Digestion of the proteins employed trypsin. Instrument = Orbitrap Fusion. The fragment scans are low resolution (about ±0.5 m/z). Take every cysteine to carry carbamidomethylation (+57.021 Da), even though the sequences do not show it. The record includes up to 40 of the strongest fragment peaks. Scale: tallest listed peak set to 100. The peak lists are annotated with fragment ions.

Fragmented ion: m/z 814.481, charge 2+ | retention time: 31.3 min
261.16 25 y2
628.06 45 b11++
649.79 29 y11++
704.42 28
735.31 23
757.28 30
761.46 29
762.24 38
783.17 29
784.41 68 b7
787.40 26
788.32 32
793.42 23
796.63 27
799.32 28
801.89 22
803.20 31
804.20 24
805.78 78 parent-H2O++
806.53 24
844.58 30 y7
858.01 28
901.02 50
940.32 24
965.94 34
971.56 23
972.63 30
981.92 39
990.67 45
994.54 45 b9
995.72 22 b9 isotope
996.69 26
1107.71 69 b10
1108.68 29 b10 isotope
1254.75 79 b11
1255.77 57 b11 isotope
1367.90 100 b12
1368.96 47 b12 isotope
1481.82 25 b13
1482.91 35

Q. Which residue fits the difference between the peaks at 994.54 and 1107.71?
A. Gap: 113.17 | Match: leucine or isoleucine (L/I) | Residue mass: 113.08

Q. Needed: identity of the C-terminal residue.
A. Lysine, symbol K.

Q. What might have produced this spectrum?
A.
1. SLEQGLRPILFINK, probability 99%

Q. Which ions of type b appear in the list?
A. b7, b9, b10, b11, b12 and b13.

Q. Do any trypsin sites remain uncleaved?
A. Missed sites: 0.

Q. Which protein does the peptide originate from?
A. Large ribosomal subunit assembly factor BipA (bipA, A0AAC9W2K7), residues 118 to 131; it is shared, with other genes numbering 1.